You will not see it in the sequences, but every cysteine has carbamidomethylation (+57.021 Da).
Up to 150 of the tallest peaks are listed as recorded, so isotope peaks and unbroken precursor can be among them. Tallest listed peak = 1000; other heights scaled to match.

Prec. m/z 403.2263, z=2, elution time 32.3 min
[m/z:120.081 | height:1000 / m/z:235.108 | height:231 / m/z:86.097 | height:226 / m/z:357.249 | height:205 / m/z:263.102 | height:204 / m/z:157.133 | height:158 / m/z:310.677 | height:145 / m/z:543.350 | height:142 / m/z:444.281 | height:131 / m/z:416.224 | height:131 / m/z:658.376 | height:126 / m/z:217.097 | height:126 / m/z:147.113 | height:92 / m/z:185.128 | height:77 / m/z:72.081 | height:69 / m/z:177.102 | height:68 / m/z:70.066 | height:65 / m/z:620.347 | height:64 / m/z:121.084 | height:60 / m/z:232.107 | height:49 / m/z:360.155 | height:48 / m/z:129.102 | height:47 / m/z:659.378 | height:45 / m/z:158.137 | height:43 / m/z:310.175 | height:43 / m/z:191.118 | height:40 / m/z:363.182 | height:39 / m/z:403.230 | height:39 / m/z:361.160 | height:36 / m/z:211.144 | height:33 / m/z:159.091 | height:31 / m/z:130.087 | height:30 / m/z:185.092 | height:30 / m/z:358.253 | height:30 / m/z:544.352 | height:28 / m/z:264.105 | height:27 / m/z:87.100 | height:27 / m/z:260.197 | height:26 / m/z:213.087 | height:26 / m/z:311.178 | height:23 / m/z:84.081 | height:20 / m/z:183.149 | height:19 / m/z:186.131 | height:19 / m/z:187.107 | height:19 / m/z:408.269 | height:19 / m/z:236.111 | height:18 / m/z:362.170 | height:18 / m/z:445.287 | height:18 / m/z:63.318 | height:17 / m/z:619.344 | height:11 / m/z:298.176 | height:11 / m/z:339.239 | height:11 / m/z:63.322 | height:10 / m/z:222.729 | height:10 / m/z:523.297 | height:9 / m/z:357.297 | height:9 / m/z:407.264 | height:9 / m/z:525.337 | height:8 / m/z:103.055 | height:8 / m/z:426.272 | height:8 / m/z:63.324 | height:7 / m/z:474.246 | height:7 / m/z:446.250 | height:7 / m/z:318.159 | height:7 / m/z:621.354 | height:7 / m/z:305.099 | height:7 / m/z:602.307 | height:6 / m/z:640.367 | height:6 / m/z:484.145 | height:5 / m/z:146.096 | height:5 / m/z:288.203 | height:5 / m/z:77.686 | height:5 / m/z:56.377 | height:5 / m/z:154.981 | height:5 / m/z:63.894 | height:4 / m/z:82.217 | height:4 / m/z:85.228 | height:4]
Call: FDVSPLK (0.99)
Elemental formula: C38H60N8O11
Calculated mass: 804.4382 Da
Bonds covered: 6 of 6
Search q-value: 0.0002
Organism: Psylliodes chrysocephalus
Identified fragments: y1 147.113 | y2 260.197 | y3 357.249 | y4 444.281 | y5 543.350 | y6 658.376 | b2 263.102 | b3 362.170 | y1-H2O 129.102 | y1-NH3 130.087 | y3-H2O 339.239 | y4-H2O 426.272 | y5-H2O 525.337 | y6-H2O 640.367 | a2 235.108 | internal PL-CO 183.149 | internal SP 185.092 | internal VS 187.107 | internal PL 211.144 | internal SPL 298.176 | imm(P) 70.066 | imm(V) 72.081 | imm(K-NH3) 84.081 | imm(L/I) 86.097 | imm(F) 120.081 | imm(L/I) M+1 87.100 | imm(F) M+1 121.084 | a2 M+1 236.111 | b2 M+1 264.105 | y3 M+1 358.253 | y4 M+1 445.287 | y5 M+1 544.352 | y6 M+1 659.378

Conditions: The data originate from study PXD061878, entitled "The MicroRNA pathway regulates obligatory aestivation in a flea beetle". This one is from Psylliodes chrysocephalus. Digestion enzyme: trypsin. MS2 spectra: HCD, acquired on Q Exactive.